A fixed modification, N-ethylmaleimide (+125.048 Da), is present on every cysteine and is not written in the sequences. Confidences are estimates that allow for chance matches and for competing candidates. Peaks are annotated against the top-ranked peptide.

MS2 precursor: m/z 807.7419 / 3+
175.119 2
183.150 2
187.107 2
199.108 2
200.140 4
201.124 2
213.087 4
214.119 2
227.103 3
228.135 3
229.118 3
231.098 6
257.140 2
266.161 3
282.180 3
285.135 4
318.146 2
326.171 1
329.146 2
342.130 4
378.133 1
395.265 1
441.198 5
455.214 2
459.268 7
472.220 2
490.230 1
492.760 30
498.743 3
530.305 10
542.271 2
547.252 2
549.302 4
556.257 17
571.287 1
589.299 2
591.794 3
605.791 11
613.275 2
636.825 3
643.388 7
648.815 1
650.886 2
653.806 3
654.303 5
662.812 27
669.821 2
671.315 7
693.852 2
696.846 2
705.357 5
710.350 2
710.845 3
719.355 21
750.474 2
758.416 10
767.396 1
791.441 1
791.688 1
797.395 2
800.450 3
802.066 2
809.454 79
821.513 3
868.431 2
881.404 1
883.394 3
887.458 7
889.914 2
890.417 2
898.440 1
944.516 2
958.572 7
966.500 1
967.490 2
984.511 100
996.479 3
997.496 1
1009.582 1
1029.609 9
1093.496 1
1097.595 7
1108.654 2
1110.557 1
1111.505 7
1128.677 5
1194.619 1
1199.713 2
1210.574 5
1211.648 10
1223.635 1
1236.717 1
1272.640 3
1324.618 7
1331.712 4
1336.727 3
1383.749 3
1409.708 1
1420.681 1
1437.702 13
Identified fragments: y_9 = 984.511, y_9^2 = 492.760, b_11^2 = 662.812, b_12^2 = 719.355, b_9^2 = 556.257, b_12 = 1437.702, b_10^2 = 605.791, y_11 = 1211.648, y_5 = 530.305, y_7 = 758.416, y_6 = 643.388, b_9 = 1111.505, y_10 = 1097.595, y_8 = 887.458, b_5 = 671.315, y_4 = 459.268, b_11 = 1324.618, internal-PDLD = 441.198, b_10 = 1210.574, b_11-NH3^2 = 654.303, y_10^2 = 549.302, internal-EPD = 342.130, internal-PD = 213.087, internal-NL-CO = 200.140, internal-DL = 229.118, b_8 = 996.479, b_12-NH3^2 = 710.845, internal-EP = 227.103, b_7 = 883.394, b_2 = 266.161, internal-NL = 228.135, b_11-H2O^2 = 653.806, b_8^2 = 498.743, internal-DL-CO = 201.124, b_15^2 M+1 = 890.417, internal-VN = 214.119, b_12-H2O^2 = 710.350, internal-DVN = 329.146, b_9-H2O^2 = 547.252, y_5-NH3^2 = 257.140, internal-EP-CO = 199.108, y_1 = 175.119, b_4 = 542.271, prec-NH3^3 = 802.066, b_15^2 = 889.914, y_9-NH3 = 967.490, internal-EPDL = 455.214, b_12-NH3 = 1420.681, y_9-H2O = 966.500, b_8-NH3^2 = 490.230, internal-PDL = 326.171, a_12 = 1409.708, b_15-NH3^2 = 881.404, b_9-H2O = 1093.496, y_11-NH3 = 1194.619
Proposed peptide: HKFEEPDLDVNLPEDIAGNLR
ID confidence: 99%
Theoretical neutral mass: 2420.1972 Da | Intensity explained: 67% | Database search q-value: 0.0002 | Neutral mass: 2420.204 Da

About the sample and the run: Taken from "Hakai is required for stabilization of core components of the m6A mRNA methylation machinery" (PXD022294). Taxonomy: Drosophila melanogaster. Sample details: strain: S2R+; material: cells; silac mix: Hakai knockdown (heavy) vs lacZ control knockdown (light), forward. Proteins were subjected to digestion with trypsin. Instrument = Q Exactive Plus; fragmentation = HCD.